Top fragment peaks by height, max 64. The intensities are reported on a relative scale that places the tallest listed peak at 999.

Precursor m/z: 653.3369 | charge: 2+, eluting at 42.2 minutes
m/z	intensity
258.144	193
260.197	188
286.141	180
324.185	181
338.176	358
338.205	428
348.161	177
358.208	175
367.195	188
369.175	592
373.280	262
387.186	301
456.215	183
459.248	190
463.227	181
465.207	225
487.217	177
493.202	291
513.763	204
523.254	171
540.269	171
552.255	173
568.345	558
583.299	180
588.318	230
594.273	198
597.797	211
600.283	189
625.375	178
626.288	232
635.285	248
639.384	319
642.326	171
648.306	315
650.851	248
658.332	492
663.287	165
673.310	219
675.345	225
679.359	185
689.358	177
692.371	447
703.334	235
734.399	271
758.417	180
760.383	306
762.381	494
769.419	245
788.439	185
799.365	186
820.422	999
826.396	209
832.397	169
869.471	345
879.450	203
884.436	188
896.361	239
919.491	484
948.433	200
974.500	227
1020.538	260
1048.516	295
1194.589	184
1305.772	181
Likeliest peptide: GDLTVC(cam)SEALLK [high, 90%]
Mods: carbamidomethylation on C6
Theoretical neutral mass: 1304.6646 Da
Share of listed intensity explained: 21%
Cleavages seen: 5 of 11
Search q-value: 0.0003
Residues whose order the peaks leave open: G1-L3, C6-A9, L11-K12
Marked peaks:
m/z 260.197: y2
m/z 373.280: y3
m/z 820.422: y7
m/z 919.491: y8
m/z 1020.538: y9
m/z 286.141: b3
m/z 387.186: b4
m/z 369.175: b4-H2O
m/z 258.144: a3

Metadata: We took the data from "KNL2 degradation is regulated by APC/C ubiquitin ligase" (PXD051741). In terms of species, the sample is from Arabidopsis thaliana. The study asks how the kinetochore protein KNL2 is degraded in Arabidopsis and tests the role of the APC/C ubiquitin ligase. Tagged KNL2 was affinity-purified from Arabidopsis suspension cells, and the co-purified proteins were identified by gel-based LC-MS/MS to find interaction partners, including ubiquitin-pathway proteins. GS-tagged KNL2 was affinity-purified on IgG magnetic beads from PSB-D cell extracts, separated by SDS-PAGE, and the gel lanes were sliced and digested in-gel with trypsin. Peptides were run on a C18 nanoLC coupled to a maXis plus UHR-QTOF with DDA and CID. Recorded for this sample: extract: IgG bead affinity purification, in-gel tryptic digest. Protease: trypsin. MS used: maXis.